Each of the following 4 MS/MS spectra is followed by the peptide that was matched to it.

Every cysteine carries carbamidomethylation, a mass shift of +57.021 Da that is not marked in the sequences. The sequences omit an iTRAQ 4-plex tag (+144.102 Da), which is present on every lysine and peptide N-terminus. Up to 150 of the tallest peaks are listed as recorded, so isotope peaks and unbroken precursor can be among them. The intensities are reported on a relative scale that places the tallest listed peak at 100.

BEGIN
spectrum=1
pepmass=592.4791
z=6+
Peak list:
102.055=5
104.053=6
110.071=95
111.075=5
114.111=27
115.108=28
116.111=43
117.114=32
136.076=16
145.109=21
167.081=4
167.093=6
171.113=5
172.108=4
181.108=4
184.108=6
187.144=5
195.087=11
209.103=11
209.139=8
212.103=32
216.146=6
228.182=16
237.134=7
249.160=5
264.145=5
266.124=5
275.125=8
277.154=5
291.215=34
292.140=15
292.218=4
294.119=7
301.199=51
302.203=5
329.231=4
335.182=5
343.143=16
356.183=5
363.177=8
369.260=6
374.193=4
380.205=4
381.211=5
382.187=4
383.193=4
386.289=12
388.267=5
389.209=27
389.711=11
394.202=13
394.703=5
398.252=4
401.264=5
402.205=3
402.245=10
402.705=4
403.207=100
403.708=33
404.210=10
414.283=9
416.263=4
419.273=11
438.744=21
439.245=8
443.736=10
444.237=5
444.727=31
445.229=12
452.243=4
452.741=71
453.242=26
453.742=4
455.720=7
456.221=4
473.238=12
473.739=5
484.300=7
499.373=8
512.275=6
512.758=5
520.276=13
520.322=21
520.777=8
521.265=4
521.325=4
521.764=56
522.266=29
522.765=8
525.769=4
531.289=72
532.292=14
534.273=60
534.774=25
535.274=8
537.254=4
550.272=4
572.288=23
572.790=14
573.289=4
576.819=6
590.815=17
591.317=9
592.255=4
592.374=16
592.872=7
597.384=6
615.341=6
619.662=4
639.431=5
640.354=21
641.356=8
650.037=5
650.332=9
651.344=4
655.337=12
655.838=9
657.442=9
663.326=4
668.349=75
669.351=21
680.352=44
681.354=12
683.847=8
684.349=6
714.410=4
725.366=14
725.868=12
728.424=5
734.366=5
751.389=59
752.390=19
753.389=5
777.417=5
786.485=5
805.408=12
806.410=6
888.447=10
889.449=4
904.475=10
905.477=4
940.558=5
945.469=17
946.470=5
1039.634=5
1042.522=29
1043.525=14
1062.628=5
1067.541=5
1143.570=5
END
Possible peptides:
1. ALSDHHVYLEGTLLKPNMVTPGHACTQK (high, 90%)
Cleavages seen: 22 of 27
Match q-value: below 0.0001
Residues whose order the peaks leave open: K15-V19
Fragment annotation: 291.215 y1; 419.273 y2; 520.322 y3; 680.352 y4; 751.389 y5; 888.447 y6; 444.727 y6(2+); 945.469 y7; 473.238 y7(2+); 1042.522 y8; 521.764 y8(2+); 1143.570 y9; 572.288 y9(2+); 619.662 y14(3+); 216.146 b1; 329.231 b2; 416.263 b3; 531.289 b4; 668.349 b5; 805.408 b6; 403.207 b6(2+); 904.475 b7; 452.741 b7(2+); 1067.541 b8; 534.273 b8(2+); 590.815 b9(2+); 655.337 b10(2+); 683.847 b11(2+); 734.366 b12(2+); 401.264 y2-H2O; 402.245 y2-NH3; 663.326 y4-NH3; 512.758 y8-H2O(2+); 398.252 b3-H2O; 650.332 b5-H2O; 394.202 b6-H2O(2+); 443.736 b7-H2O(2+); 725.366 b12-H2O(2+); 388.267 a3; 640.354 a5; 777.417 a6; 167.093 internal-GH-CO; 181.108 internal-HA-CO; 184.108 internal-PN-CO; 195.087 internal-GH; 209.103 internal-HA; 209.139 internal-HV-CO; 212.103 internal-PN; 237.134 internal-HV; 249.160 internal-YL-CO; 266.124 internal-GHA; 275.125 internal-HH; 277.154 internal-YL; 292.140 internal-PGH; 343.143 internal-PNM; 363.177 internal-PGHA; 374.193 internal-HHV; 386.289 internal-LK; 484.300 internal-KPN; 499.373 internal-LLK; 537.254 internal-HHVY; 597.384 internal-LKPN; 615.341 internal-KPNM; 102.055 imm. E; 104.053 imm. M; 110.071 imm. H; 136.076 imm. Y; 145.109 tag ion; 114.111 reporter ion; 115.108 reporter ion; 116.111 reporter ion; 117.114 reporter ion; 111.075 imm. H 13C; 292.218 y1 13C; 394.703 b6-H2O(2+) 13C; 403.708 b6(2+) 13C; 404.210 b6(2+) 13C2; 444.237 b7-H2O(2+) 13C; 445.229 y6(2+) 13C; 453.242 b7(2+) 13C; 453.742 b7(2+) 13C2; 473.739 y7(2+) 13C; 521.325 y3 13C; 522.266 y8(2+) 13C; 522.765 y8(2+) 13C2; 532.292 b4 13C; 534.774 b8(2+) 13C; 535.274 b8(2+) 13C2; 572.790 y9(2+) 13C; 573.289 y9(2+) 13C2; 591.317 b9(2+) 13C; 641.356 a5 13C; 655.838 b10(2+) 13C; 669.351 b5 13C; 681.354 y4 13C; 684.349 b11(2+) 13C; 725.868 b12-H2O(2+) 13C; 752.390 y5 13C; 753.389 y5 13C2; 806.410 b6 13C; 889.449 y6 13C; 905.477 b7 13C; 946.470 y7 13C; 1043.525 y8 13C

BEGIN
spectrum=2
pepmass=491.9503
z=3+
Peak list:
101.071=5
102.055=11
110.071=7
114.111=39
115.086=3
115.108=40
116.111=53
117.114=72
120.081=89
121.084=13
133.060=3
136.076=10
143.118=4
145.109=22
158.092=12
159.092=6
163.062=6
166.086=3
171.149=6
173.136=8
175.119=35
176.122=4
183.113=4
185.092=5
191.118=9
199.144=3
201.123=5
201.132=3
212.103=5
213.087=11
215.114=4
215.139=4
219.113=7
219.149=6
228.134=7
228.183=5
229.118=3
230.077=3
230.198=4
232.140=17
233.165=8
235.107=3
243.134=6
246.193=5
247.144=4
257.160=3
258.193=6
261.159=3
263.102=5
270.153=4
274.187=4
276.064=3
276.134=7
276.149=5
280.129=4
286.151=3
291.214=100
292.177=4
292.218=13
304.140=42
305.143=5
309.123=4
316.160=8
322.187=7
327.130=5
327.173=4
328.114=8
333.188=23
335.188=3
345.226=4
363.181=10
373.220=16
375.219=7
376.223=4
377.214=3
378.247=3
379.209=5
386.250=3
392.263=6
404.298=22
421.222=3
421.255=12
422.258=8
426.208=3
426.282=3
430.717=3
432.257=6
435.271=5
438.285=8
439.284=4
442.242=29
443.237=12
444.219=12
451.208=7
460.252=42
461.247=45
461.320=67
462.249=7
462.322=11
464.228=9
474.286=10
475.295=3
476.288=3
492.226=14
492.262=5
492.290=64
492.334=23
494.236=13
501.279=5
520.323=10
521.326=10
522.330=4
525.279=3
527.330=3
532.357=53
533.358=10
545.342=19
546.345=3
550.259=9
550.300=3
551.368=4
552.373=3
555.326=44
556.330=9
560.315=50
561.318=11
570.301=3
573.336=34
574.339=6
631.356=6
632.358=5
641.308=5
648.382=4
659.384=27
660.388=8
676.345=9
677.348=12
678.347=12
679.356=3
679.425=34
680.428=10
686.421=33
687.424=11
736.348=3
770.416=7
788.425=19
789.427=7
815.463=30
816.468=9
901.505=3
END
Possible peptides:
1. IDSILEVVQTGR (very high, 99%)
Cleavages seen: 11 of 11
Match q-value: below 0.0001
Protein match: Protein PALS2 (Pals2, Q9JLB0)
Location: 432-443
Residues whose order the peaks leave open: none
Fragment annotation: 175.119 y1; 232.140 y2; 333.188 y3; 461.247 y4; 560.315 y5; 659.384 y6; 788.425 y7; 901.505 y8; 258.193 b1; 373.220 b2; 460.252 b3; 573.336 b4; 686.421 b5; 815.463 b6; 158.092 y1-NH3; 215.114 y2-NH3; 316.160 y3-NH3; 443.237 y4-H2O; 444.219 y4-NH3; 770.416 y7-H2O; 442.242 b3-H2O; 555.326 b4-H2O; 230.198 a1; 345.226 a2; 432.257 a3; 545.342 a4; 101.071 imm. Q; 102.055 imm. E; 145.109 tag ion; 114.111 reporter ion; 115.108 reporter ion; 116.111 reporter ion; 117.114 reporter ion; 176.122 y1 13C; 462.249 y4 13C; 546.345 a4 13C; 556.330 b4-H2O 13C; 561.318 y5 13C; 574.339 b4 13C; 660.388 y6 13C; 687.424 b5 13C; 789.427 y7 13C; 816.468 b6 13C

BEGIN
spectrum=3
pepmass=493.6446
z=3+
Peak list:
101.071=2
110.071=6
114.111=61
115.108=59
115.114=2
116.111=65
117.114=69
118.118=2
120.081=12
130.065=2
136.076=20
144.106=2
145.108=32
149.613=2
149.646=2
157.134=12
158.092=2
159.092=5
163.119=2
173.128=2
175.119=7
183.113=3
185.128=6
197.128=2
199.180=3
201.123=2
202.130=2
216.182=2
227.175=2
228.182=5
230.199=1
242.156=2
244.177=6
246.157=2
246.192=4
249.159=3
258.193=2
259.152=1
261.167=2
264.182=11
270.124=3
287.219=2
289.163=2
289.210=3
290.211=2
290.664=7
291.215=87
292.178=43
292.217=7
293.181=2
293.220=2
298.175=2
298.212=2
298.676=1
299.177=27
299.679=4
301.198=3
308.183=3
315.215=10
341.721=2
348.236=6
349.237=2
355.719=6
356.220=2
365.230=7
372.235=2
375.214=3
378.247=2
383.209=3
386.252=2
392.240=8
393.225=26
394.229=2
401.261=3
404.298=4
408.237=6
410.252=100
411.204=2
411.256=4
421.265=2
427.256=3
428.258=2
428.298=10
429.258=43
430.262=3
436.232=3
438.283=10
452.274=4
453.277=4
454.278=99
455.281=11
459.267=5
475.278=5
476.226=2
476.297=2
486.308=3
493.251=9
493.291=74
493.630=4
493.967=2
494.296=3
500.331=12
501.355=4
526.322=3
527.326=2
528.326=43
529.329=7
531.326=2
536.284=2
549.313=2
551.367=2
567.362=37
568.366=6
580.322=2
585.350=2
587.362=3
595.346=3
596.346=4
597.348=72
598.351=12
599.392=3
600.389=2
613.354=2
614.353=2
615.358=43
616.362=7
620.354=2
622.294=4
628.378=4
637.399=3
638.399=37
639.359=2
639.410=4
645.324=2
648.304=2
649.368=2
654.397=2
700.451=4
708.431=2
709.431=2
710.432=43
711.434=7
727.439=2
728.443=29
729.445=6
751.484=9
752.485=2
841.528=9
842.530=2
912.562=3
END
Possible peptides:
1. VANVSLLALYK (very high, 99%)
Cleavages seen: 10 of 10
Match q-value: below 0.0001
Protein match: Small ribosomal subunit protein uS12 (Rps23, P62267)
Location: 125-135
Residues whose order the peaks leave open: none
Fragment annotation: 291.215 y1; 454.278 y2; 567.362 y3; 638.399 y4; 751.484 y5; 244.177 b1; 315.215 b2; 429.258 b3; 528.326 b4; 615.358 b5; 728.443 b6; 841.528 b7; 912.562 b8; 597.348 b5-H2O; 710.432 b6-H2O; 216.182 a1; 287.219 a2; 401.261 a3; 500.331 a4; 587.362 a5; 700.451 a6; 157.134 internal-LA-CO; 173.128 internal-SL-CO; 183.113 internal-SL-H2O; 185.128 internal-LA; 199.180 internal-LL-CO; 201.123 internal-SL; 227.175 internal-LL; 298.212 internal-LLA; 136.076 imm. Y; 145.108 tag ion; 114.111 reporter ion; 115.108 reporter ion; 115.114 reporter ion; 116.111 reporter ion; 117.114 reporter ion; 118.118 reporter ion 13C; 292.217 y1 13C; 293.220 y1 13C2; 430.262 b3 13C; 455.281 y2 13C; 529.329 b4 13C; 568.366 y3 13C; 598.351 b5-H2O 13C; 616.362 b5 13C; 711.434 b6-H2O 13C; 729.445 b6 13C; 752.485 y5 13C; 842.530 b7 13C

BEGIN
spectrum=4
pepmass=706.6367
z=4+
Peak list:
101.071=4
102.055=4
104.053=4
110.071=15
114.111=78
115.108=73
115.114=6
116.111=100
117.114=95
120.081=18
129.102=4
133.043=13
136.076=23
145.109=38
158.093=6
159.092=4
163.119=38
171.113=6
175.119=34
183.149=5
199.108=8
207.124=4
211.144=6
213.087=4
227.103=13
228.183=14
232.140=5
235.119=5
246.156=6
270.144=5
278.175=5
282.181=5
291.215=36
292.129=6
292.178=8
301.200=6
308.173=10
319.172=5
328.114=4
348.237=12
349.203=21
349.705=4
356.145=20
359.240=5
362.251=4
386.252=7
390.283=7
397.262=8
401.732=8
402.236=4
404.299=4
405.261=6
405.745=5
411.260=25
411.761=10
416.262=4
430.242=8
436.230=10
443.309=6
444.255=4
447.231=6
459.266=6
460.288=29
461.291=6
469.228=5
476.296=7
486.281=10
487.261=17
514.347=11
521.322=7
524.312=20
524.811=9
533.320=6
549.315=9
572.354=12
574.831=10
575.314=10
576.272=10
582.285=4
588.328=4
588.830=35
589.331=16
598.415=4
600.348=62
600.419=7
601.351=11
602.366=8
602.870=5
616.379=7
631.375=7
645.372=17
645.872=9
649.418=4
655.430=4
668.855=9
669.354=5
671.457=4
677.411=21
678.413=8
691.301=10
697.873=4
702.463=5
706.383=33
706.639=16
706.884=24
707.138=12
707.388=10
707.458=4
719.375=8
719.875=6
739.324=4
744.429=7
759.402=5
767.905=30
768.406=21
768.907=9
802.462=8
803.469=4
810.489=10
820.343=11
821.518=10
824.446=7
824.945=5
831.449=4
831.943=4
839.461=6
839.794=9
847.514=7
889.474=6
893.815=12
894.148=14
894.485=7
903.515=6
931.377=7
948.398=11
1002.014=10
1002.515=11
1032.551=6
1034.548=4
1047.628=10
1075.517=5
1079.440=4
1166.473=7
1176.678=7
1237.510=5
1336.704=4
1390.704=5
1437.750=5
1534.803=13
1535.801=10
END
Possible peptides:
1. YAGLKPEELPTCESLKDTIAR (very high, 99%)
Cleavages seen: 16 of 20
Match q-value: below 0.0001
Protein match: Phosphoglycerate mutase 2 (Pgam2, O70250)
Location: 142-162
Residues whose order the peaks leave open: A2-G3, P6-E7, E13-L15
Fragment annotation: 175.119 y1; 246.156 y2; 359.240 y3; 460.288 y4; 575.314 y5; 847.514 y6; 1176.678 y9; 1336.704 y10; 668.855 y10(2+); 1437.750 y11; 719.375 y11(2+); 1534.803 y12; 767.905 y12(2+); 1002.014 y16(2+); 839.461 y20(3+); 308.173 b1; 436.230 b3; 549.315 b4; 821.518 b5; 411.260 b5(2+); 524.312 b7(2+); 588.830 b8(2+); 645.372 b9(2+); 744.429 b11(2+); 158.093 y1-NH3; 521.322 a4; 706.639 prec(4+); 356.145 internal-PEE; 443.309 internal-GLK; 469.228 internal-PEEL; 514.347 internal-AGLK; 602.366 internal-ESLK; 102.055 imm. E; 133.043 imm. C(cam); 136.076 imm. Y; 145.109 tag ion; 114.111 reporter ion; 115.108 reporter ion; 115.114 reporter ion; 116.111 reporter ion; 117.114 reporter ion; 411.761 b5(2+) 13C; 461.291 y4 13C; 524.811 b7(2+) 13C; 589.331 b8(2+) 13C; 645.872 b9(2+) 13C; 669.354 y10(2+) 13C; 706.884 prec(4+) 13C; 707.138 prec(4+) 13C2; 707.388 prec(4+) 13C3; 719.875 y11(2+) 13C; 768.406 y12(2+) 13C; 768.907 y12(2+) 13C2; 839.794 y20(3+) 13C; 1002.515 y16(2+) 13C; 1535.801 y12 13C

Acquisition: The sample is from Mus musculus. The digesting enzyme was trypsin. Tandem mass spectra were obtained on Q Exactive.